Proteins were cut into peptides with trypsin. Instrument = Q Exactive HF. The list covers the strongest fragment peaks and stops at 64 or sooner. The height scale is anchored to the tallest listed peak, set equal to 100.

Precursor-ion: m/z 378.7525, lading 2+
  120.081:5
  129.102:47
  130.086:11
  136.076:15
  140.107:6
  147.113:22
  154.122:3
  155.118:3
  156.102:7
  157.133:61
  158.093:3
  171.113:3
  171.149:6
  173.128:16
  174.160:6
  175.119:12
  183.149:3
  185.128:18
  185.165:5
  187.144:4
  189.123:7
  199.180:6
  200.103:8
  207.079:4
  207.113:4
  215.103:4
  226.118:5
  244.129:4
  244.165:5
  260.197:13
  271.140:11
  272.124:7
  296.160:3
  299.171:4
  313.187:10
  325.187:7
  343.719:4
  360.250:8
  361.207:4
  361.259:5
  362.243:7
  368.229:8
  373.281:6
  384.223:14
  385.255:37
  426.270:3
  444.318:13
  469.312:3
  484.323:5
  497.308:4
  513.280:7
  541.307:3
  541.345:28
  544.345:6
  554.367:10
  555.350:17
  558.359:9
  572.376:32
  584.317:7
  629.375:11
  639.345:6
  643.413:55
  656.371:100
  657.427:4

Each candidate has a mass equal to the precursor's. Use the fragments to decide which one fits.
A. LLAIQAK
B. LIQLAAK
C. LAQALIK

C: LAQALIK.

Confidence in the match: 0.99
Ion assignments:
| m/z | ion |
|---|---|
| 157.133 | a2+ |
| 643.413 | y6+ |
| 129.102 | y1-H2O+ |
| 572.376 | y5+ |
| 147.113 | y1+ |
| 185.128 | b2+ |
| 555.350 | y5-NH3+ |
| 384.223 | b4+ |
| 444.318 | y4+ |
| 260.197 | y2+ |
| 271.140 | AQA internal |
| 130.086 | y1-NH3+ |
| 313.187 | b3+ |
| 373.281 | y3+ |
| 497.308 | b5+ |
| 469.312 | a5+ |
| 426.270 | QALI internal |
| 296.160 | b3-NH3+ |